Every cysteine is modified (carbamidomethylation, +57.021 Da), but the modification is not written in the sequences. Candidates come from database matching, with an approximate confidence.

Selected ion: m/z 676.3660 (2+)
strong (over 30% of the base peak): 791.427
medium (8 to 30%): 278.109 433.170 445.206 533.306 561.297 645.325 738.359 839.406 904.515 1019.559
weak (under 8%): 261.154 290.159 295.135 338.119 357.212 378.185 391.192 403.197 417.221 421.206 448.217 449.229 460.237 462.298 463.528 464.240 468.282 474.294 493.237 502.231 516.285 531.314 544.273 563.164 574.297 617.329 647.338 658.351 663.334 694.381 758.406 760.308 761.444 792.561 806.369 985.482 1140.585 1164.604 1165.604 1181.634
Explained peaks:
  791.427 y_7+
  561.297 b_5+
  904.515 y_8+
  533.306 a_5+
  433.170 int(PYGD)
  645.325 int(PYGDIV)
  448.217 b_4+
  694.381 y_6+
  531.314 y_5+
  474.294 y_4+
  544.273 b_5-NH3+
  1181.634 y_10+
  658.351 b_6+
  1164.604 y_10-NH3+
ID: AVYNLPYGDIVK
Conf.: near certain
Elemental formula: C64H98N14O18 | Calculated mass: 1350.7184 Da | Share of listed intensity explained: 54% | Backbone bonds with an ion: 6 of 11 | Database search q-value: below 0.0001 | Neutral mass: 1350.717 Da

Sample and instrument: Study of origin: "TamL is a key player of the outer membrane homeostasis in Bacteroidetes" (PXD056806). Sampled organism(s): Flavobacterium johnsoniae. Proteolytic enzyme: trypsin. What were the spectra measured on? timsTOF Pro.